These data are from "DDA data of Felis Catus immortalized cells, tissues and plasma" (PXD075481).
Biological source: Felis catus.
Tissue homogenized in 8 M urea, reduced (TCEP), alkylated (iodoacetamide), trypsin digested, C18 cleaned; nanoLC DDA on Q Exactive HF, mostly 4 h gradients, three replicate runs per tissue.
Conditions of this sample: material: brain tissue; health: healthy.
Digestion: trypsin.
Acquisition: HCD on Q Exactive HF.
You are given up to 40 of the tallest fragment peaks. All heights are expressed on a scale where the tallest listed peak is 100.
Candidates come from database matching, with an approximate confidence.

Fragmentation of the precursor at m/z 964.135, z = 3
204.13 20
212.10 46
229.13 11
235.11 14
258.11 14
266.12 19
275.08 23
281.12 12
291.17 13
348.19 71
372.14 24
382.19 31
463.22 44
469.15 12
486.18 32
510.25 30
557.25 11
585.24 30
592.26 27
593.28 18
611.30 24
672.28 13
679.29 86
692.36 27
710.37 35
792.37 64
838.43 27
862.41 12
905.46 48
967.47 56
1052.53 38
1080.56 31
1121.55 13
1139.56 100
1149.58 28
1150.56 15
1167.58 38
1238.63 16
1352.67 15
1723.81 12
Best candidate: IMHQTVQELSPNC(+57.02)NVSFLLSEDGSGK, probability 99%
Molecular formula: C122H196N34O43S2 | Bonds covered: 20 of 25 | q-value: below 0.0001 | From protein: hexokinase (HK1, A0ABI7Y7U3) | Location: 1013-1038 | Residues the ladder does not order: I1-H3, P11-C13, G25-K26
Peak assignments:
1139.56 → y11
679.29 → y7
348.19 → y4
792.37 → y8
967.47 → b8
905.46 → y9
212.10 → internal PN
463.22 → y5
1167.58 → b10
1052.53 → y10
710.37 → b6
486.18 → internal PNC(+57.02)N
382.19 → b3
1080.56 → b9
510.25 → b4
585.24 → internal PNC(+57.02)NV
1149.58 → b10-H2O
692.36 → b6-H2O
838.43 → b7
592.26 → y6
372.14 → internal PNC(+57.02)
611.30 → b5
275.08 → internal NC(+57.02)
204.13 → y2
266.12 → internal HQ
593.28 → b5-H2O
1238.63 → y12
1352.67 → y13
1150.56 → b10-NH3
258.11 → internal QE
235.11 → internal SF
291.17 → y3
1121.55 → y11-H2O
672.28 → internal PNC(+57.02)NVS
862.41 → y16++
1723.81 → y16